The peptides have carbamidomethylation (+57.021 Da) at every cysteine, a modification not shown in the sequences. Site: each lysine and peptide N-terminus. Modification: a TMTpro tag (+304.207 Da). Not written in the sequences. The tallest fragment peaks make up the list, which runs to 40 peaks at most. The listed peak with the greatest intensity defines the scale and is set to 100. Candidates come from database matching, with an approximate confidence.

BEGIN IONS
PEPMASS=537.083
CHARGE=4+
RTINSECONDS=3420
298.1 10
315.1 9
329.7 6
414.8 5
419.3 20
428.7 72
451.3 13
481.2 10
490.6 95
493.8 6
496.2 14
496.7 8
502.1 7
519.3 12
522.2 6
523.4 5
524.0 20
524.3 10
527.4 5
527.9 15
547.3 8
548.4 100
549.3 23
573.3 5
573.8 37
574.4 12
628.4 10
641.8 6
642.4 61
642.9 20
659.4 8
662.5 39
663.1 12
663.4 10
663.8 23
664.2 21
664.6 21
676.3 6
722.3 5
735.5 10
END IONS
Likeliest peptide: KAGLPAHWQPK
Estimated confidence: 98%
Formula: C82[13C]21H164N20[15N]6O22; Intensity explained: 42%; Protein: N-Acetyl-D-glucosamine ABC transport system, sugar-binding protein (KY5_5558c, A0A291QGC8); Location: 168-178; Taxon: Streptomyces formicae; Measured neutral mass: 2144.303 Da
What each peak is: [(428.7, "b7+++"), (451.3, "y1"), (548.4, "y2"), (549.3, "y2 isotope"), (573.8, "b6++"), (642.4, "b7++"), (659.4, "y3-NH3"), (676.3, "y3"), (735.5, "b8++")]

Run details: Sampled organism(s): Streptomyces formicae. Sample conditions: material: whole-cell biomass; medium: SFM agar; time: 5 days growth. The digesting enzyme was trypsin. Fragmentation was carried out by CID, with Orbitrap Eclipse as the instrument. Fragment tolerance: 0.5 m/z.